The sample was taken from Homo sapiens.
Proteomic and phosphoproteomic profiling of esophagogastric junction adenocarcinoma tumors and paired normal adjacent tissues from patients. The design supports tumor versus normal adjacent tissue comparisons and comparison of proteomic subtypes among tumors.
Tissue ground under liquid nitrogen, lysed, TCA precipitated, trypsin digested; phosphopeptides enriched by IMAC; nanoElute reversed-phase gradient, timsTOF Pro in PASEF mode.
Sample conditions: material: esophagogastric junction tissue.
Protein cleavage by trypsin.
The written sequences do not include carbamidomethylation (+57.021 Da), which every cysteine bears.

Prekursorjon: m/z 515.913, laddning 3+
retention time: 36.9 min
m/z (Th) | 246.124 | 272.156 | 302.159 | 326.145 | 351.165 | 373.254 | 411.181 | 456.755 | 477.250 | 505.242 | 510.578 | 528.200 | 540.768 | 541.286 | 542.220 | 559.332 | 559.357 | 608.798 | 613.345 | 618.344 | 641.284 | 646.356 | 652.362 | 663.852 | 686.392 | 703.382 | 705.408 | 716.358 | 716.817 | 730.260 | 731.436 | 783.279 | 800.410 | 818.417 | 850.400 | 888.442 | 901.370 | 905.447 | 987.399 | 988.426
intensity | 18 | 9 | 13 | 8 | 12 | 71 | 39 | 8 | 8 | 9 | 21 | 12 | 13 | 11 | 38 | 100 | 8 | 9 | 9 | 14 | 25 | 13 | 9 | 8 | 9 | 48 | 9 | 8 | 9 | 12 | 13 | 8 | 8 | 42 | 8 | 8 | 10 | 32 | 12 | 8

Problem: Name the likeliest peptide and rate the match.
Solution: ICHMVSDGSWVVR [99%]

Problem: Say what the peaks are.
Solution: 373.25 -> y3; 559.33 -> y4; 646.36 -> y5; 703.38 -> y6; 818.42 -> y7; 905.45 -> y8; 716.82 -> y12^2; 411.18 -> b3; 542.22 -> b4; 641.28 -> b5; 987.40 -> b9; 800.41 -> y7-H2O; 246.12 -> a2; 528.20 -> int. CHMV

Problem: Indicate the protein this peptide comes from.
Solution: Integrator complex subunit 4 (INTS4, Q96HW7), residues 287 to 299.